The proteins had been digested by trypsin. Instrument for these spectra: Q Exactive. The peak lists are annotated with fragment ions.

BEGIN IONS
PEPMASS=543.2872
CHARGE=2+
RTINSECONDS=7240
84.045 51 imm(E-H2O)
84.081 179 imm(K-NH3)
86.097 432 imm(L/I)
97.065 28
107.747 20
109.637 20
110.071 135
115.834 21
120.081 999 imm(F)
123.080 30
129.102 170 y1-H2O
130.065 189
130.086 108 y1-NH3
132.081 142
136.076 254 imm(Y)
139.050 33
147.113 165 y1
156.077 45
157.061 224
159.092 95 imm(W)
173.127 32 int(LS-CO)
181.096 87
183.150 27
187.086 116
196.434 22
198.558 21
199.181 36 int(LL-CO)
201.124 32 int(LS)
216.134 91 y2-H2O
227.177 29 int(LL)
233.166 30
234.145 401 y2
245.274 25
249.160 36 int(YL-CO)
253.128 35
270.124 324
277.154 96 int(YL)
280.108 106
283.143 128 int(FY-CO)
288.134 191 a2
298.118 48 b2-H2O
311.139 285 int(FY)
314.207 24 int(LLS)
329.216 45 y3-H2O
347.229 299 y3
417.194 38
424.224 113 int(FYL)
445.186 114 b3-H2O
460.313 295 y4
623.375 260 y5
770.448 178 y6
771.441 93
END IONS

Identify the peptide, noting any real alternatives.
EWFYLLSK [0.99]

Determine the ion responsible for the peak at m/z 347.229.
That's y3 at m/z 347.229, in other words the last 3 residues (LSK), charge 1+.

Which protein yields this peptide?
E3 ubiquitin-protein ligase (MEDL_45704, A0A8S3TH29), residues 558 to 565.